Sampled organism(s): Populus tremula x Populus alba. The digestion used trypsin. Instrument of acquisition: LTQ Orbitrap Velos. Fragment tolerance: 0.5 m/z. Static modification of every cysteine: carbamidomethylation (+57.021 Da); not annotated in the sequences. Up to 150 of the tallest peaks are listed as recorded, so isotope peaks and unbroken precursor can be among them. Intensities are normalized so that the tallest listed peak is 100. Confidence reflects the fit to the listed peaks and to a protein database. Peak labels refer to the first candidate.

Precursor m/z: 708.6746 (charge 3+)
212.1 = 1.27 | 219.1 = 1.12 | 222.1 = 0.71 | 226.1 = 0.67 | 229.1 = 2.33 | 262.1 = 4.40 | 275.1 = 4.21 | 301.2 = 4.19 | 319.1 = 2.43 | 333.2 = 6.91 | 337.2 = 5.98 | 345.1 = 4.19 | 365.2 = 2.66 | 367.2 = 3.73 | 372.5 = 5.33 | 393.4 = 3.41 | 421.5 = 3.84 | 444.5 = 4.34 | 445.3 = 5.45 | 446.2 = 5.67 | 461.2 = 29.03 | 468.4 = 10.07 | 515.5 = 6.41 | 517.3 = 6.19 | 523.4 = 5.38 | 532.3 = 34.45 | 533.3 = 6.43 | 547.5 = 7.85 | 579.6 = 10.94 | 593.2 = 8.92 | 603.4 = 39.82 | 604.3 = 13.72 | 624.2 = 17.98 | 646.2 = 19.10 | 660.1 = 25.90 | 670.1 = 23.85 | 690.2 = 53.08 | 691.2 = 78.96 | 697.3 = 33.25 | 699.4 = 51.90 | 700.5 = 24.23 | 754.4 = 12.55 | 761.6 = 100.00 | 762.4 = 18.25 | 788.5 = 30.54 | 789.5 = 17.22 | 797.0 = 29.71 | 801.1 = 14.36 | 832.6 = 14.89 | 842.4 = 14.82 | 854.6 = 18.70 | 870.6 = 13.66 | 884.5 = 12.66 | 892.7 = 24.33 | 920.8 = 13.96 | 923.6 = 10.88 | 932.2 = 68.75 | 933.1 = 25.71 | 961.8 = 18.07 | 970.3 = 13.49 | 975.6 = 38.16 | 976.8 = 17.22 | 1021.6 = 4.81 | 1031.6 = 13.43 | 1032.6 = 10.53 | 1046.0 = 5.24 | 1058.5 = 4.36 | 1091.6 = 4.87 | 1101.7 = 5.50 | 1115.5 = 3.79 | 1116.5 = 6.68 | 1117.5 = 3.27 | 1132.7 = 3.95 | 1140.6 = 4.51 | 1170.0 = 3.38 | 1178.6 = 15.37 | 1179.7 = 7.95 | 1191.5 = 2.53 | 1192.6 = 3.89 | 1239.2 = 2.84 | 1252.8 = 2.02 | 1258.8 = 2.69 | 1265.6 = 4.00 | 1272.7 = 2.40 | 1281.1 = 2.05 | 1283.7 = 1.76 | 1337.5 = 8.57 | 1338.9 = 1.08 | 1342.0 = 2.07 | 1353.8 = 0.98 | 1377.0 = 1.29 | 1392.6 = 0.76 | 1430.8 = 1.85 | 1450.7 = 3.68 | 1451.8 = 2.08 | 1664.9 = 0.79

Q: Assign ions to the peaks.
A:
* 262.1 = y2
* 333.2 = y3
* 461.2 = y4
* 532.3 = y5
* 533.3 = y5 M+1
* 547.5 = y11^2+
* 603.4 = y6
* 604.3 = y6 M+1
* 660.1 = b13-H2O^2+
* 761.6 = b15^2+
* 788.5 = y8
* 789.5 = y8 M+1
* 797.0 = b16^2+
* 832.6 = b17^2+
* 842.4 = y16^2+ or y9-NH3
* 884.5 = b9
* 932.2 = b19^2+
* 970.3 = y19^2+
* 975.6 = b20^2+
* 1031.6 = b10
* 1032.6 = b10 M+1
* 1178.6 = b11
* 1179.7 = b11 M+1
* 1265.6 = b12
* 1450.7 = b14
* 1451.8 = b14 M+1

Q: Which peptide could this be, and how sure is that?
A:
1) ALAGQQDEAFFSANAAAQASR	99%

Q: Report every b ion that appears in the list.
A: b9, b10, b11, b12, b14, b15, b16, b17, b19 and b20.

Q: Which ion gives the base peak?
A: m/z 761.6 is due to b15^2+, that is, the first 15 residues (ALAGQQDEAFFSANA), charge 2+.

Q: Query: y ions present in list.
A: y2, y3, y4, y5, y6, y8, y11 and y19.

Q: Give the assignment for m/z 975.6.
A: Peak at m/z 975.6, assigned b20^2+: the first 20 residues (ALAGQQDEAFFSANAAAQAS), charge 2+.